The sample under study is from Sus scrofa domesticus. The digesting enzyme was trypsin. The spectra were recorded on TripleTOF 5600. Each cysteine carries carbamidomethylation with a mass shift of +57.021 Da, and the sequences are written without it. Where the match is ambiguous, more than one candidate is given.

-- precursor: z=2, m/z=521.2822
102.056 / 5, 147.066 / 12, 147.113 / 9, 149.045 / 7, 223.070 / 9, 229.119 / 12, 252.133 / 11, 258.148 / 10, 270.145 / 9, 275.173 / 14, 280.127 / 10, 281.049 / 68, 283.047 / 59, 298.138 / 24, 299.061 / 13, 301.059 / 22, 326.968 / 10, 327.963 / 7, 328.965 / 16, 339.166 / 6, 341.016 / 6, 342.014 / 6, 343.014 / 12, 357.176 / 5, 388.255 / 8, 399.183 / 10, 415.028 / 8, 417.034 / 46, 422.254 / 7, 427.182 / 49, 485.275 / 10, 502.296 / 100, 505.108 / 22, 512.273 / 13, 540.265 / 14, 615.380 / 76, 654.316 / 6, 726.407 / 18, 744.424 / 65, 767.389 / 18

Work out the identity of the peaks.
147.113 = y1, 275.173 = y2, 388.255 = y3, 502.296 = y4, 615.380 = y5, 744.424 = y6, 422.254 = y7(2+), 298.138 = b3, 427.182 = b4, 540.265 = b5, 654.316 = b6, 767.389 = b7, 258.148 = y2-17, 485.275 = y4-17, 726.407 = y6-18, 280.127 = b3-18, 270.145 = a3, 512.273 = p-18(2+), 229.119 = int(VE), 339.166 = int(EIN-18), 357.176 = int(EIN), 102.056 = imm E

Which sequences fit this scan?
[Gln->pyro-Glu]-QSVEINLQK (almost certain, 99%)

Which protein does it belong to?
Calicin (CCIN, F1ST87), residues 486 to 494.

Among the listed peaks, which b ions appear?
b3, b4, b5, b6 and b7.

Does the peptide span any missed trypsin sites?
It has none.

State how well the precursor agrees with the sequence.
With a calculated m/z of 521.2824, the error comes to -0.4 ppm.